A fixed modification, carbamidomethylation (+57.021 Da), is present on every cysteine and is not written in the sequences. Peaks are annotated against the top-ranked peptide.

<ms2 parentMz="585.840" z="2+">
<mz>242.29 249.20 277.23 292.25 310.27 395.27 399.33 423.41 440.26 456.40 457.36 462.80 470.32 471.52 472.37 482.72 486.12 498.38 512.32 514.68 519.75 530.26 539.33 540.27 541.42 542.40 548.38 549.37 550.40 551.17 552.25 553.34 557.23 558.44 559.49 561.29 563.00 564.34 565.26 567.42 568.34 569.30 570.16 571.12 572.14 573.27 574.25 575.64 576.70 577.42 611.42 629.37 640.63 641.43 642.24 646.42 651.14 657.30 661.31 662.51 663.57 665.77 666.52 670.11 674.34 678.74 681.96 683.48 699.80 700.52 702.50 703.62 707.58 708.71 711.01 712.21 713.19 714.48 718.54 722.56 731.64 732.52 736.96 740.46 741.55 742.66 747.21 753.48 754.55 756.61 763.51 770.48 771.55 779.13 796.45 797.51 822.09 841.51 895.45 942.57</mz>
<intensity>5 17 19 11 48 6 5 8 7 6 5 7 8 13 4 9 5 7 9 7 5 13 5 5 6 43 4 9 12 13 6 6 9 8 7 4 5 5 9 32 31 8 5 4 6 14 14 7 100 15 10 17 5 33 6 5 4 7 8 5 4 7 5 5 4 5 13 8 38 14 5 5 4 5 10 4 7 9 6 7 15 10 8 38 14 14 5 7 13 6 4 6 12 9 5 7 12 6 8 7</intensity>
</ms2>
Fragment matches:
542.40: y_5
641.43: y_6
754.55: y_7
841.51: y_8
942.57: y_9
530.26: b_5
629.37: b_6
512.32: b_5-H2O
611.42: b_6-H2O
576.70: precursor-H2O++
642.24: y_6 isotope
Assignment: LDTSLVPNAIK (prob. 0.99)
Molecular formula: C52H91N13O17; Monoisotopic mass: 1169.6656 Da; Share of listed intensity explained: 24%

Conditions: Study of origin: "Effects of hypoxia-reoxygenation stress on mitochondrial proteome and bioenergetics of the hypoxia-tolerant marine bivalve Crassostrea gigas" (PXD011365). Sample source (organism): Magallana gigas. Sample details: material: gill mitochondria; extract: phosphoprotein-enriched mitochondrial proteins. The peptides result from digestion with trypsin. MS2 resolution: low (0.5 m/z tolerance).